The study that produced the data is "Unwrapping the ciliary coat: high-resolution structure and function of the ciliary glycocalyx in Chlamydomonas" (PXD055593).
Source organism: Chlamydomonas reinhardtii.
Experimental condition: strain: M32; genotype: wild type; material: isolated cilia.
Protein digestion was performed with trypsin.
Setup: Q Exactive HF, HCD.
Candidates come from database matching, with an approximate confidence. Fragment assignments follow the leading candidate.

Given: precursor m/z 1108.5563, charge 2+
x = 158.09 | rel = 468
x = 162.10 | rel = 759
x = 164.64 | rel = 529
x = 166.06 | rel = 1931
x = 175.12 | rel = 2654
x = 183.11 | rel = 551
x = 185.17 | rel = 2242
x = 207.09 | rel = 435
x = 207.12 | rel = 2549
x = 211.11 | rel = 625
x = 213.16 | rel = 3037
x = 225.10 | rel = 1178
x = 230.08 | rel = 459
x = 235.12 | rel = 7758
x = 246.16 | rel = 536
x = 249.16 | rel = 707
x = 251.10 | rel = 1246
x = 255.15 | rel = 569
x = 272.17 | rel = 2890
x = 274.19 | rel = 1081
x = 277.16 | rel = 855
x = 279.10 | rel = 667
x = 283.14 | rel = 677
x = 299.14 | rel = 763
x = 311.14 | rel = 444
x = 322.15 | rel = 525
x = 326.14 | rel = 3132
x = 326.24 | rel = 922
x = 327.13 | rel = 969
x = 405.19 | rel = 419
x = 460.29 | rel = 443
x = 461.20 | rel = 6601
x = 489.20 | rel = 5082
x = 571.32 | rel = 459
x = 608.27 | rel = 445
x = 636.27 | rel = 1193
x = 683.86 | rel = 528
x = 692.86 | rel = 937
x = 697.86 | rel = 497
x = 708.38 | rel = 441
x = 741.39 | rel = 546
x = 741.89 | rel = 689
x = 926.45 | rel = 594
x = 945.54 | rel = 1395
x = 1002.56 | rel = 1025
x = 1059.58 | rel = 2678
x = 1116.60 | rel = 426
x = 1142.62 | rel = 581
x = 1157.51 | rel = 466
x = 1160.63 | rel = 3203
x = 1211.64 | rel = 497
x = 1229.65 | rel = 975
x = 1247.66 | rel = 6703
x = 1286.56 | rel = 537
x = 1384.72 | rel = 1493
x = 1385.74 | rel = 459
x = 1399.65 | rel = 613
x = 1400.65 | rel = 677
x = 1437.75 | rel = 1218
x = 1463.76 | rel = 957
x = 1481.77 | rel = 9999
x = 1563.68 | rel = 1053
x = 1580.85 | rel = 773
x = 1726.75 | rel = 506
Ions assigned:
y1-NH3	158.09
y1	175.12
a2	183.11
int(HS-H2O)	207.09
int(PH-CO)	207.12
b2	211.11
int(HS)	225.10
int(PH)	235.12
y2	246.16
int(DY-CO)	251.10
int(DY)	279.10
int(YF-CO)	283.14
int(YF)	311.14
int(PHS)	322.15
b3	326.14
y4	460.29
a4	461.20
b4	489.20
a5	608.27
b5	636.27
y14-H2O^2	683.86
y14^2	692.86
y15^2	741.39
y15^2 13C	741.89
b18-H2O^2	926.45
y9	945.54
y10	1002.56
y11	1059.58
y12-H2O	1142.62
y12	1160.63
y13-H2O	1229.65
y13	1247.66
y14	1384.72
y15-H2O	1463.76
y15	1481.77
y16	1580.85
Suggested sequence: (-17.03)-QVDYFVPHSTGGPSTLSLTAR, 99%
PTMs: cyclisation to pyroglutamate on the N-terminus; Chemical formula: C99H150N26O32; Theoretical neutral mass: 2215.0909 Da; Error: +3.2 ppm; Intensity explained: 73%; Backbone bonds with an ion: 14 of 20; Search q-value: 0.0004; Protein: Uncharacterized protein (CHLRE_11g469000v5, A8JC52); Position in protein: 140-160; Neutral mass: 2215.098 Da; Order not shown by the fragments: Q1-V2, P13-S17, L18-T19